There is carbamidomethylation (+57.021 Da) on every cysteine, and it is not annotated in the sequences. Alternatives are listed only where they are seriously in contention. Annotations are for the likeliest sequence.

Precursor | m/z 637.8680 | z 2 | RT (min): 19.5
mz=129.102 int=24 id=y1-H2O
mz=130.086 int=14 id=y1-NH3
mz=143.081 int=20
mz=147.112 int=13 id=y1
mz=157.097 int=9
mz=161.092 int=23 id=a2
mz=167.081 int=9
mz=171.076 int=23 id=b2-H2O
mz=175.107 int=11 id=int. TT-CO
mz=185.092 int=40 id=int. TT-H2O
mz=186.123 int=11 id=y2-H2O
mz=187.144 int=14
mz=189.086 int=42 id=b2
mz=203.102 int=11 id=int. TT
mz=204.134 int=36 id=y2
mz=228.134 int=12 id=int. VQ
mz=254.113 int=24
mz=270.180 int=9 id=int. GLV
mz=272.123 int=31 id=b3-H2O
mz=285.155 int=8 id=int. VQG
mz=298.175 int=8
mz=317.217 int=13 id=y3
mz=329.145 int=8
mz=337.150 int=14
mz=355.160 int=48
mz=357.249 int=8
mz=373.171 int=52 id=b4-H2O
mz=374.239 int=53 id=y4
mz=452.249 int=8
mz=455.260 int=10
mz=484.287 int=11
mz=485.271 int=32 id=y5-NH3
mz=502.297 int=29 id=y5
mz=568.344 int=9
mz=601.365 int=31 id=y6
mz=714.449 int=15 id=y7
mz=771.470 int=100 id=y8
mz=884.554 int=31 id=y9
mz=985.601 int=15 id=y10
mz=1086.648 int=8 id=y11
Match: STTTIGLVQGLGK
Est. probability: 99%
Competing matches: -
Modifications: none; Elemental formula: C55H99N15O19; Calculated monoisotopic mass: 1273.7242 Da; Bonds covered: 11 of 12; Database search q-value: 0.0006; Taxon: Kuenenia stuttgartiensis; Stretches of unproven order: S1-T2

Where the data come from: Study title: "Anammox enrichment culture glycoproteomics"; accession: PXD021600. The study's record names Candidatus Kuenenia stuttgartensis and Candidatus Brocadia sapporoensis. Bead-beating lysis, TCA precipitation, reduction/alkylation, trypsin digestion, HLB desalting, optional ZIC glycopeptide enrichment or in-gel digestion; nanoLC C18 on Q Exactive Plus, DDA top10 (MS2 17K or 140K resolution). Conditions of this sample: material: enrichment culture biomass. Cleavage enzyme: trypsin. Fragmentation used: HCD.